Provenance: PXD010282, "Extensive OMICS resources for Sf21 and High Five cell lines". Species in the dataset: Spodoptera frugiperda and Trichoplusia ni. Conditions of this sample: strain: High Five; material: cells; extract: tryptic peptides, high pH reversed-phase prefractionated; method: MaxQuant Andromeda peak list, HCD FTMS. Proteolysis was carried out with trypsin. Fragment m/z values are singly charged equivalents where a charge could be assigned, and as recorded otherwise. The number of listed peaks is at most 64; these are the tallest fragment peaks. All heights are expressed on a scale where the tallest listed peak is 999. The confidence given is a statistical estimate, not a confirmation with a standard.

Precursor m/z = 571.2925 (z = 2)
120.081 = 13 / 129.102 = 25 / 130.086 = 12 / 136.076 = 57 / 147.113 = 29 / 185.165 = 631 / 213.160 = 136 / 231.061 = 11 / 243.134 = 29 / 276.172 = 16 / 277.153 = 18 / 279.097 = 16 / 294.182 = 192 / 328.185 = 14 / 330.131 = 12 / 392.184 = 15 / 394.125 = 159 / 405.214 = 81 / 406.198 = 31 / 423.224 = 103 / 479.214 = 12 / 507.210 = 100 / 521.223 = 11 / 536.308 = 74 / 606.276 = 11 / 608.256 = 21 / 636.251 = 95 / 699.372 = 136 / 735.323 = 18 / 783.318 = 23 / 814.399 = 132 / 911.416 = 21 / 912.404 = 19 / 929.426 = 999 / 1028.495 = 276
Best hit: LVDDYLEFK
Reliability: near certain
Mods: none
Calculated monoisotopic mass: 1140.5703 Da
Error: +0.1 ppm
Matched intensity: 95%
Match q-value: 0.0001
Peak assignments:
120.081 → Imm-F
129.102 → y1-H2O
130.086 → y1-NH3
136.076 → Imm-Y
147.113 → y1
185.165 → a2
213.160 → b2
231.061 → internal DD
243.134 → internal LE
276.172 → y2-H2O
277.153 → y2-NH3
279.097 → internal DY
294.182 → y2
328.185 → b3
330.131 → internal VDD
392.184 → internal DYL
394.125 → internal DDY
405.214 → y3-H2O
406.198 → y3-NH3
423.224 → y3
507.210 → internal DDYL
521.223 → internal DYLE
536.308 → y4
606.276 → b5
699.372 → y5
814.399 → y6
911.416 → y7-H2O
912.404 → y7-NH3
929.426 → y7
1028.495 → y8